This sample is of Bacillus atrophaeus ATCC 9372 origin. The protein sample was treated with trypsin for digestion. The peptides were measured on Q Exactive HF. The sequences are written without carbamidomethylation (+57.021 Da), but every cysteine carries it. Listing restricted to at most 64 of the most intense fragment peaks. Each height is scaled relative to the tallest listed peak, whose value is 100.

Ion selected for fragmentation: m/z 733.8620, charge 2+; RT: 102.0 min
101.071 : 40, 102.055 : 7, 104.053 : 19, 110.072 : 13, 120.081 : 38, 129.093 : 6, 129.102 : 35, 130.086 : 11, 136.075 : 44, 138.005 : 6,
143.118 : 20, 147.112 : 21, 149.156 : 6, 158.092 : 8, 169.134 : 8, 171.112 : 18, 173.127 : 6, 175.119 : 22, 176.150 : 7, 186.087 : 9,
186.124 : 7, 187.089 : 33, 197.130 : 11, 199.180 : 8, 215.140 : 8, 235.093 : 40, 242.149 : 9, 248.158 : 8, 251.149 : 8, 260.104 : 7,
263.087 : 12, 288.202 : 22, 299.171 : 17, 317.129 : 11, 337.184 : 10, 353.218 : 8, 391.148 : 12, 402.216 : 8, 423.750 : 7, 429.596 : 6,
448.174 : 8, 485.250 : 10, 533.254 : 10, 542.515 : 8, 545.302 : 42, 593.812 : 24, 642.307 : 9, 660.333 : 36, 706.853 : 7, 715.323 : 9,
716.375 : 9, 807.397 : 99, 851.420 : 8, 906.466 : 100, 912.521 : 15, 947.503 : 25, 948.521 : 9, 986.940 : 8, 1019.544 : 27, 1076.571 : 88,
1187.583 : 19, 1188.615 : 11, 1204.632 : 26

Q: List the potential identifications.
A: MMQGLVFDQELR
Confidence: almost certain, 99%

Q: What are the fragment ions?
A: y1 (175.12), y2 (288.20), y4 (545.30), y7 (906.47), y8 (1019.54), y9 (1076.57), y10 (1204.63), b2 (263.09), b3 (391.15), b7 (807.40), y1-NH3 (158.09), y10-H2O++ (593.81), b6-H2O (642.31), a2 (235.09), internal-GL-CO (143.12), internal-GL (171.11), internal-QG (186.09), internal-MQ (260.10), internal-QGL (299.17), internal-MQG (317.13), imm(Q) (101.07), imm(E) (102.06), imm(M) (104.05), imm(F) (120.08)